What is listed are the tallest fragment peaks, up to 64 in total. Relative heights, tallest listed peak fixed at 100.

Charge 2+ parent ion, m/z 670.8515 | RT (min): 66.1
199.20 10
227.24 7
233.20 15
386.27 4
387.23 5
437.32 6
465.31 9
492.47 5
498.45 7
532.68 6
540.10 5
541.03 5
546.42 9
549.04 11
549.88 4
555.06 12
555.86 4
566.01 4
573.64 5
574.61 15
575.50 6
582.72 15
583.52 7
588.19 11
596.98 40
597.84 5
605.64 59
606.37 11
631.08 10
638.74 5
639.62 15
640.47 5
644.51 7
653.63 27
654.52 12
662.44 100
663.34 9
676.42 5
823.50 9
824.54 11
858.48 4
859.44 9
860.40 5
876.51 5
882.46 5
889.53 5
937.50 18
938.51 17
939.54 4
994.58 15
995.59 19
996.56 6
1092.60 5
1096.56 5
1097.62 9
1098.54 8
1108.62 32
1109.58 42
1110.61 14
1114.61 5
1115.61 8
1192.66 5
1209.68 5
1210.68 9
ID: MQRTGGGAPRPGR, probability 95%
Mods: none | Elemental formula: C53H93N23O16S | Precursor mass error: -0.5 ppm | Bond coverage: 6 of 12 | Protein match: Breast carcinoma-amplified sequence 4 (BCAS4, Q8TDM0) | Order not fixed by the main ion series: Q2-T4, P9-P11, G12-R13
Ion assignments: y12(2+) 605.64 | b11 1109.58 | y6 653.63 | b10-NH3 995.59 | y5 582.72 | b10-H2O 994.58 | b5 574.61 | b11 13C 1110.61 | y6 13C 654.52 | y9 824.54 | a5 546.42 | y5 13C 583.52 | b10-NH3 13C 996.56 | b5 13C 575.50 | b11-NH3 1092.60 | y12 1209.68

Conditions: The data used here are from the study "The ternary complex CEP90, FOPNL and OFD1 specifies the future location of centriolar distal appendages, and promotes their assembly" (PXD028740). Sample organism: Homo sapiens. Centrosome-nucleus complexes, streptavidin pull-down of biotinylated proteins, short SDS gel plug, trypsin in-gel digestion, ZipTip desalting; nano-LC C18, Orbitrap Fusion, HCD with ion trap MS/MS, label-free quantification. Sample details: strain: HEK293 Flp-In T-REx; material: centrosome-nucleus complexes; extract: streptavidin pull-down (BioID). The peptides come from proteins digested with trypsin. MS2 spectra: CID, acquired on Orbitrap Fusion. The fragment scans are low resolution (about ±0.5 m/z).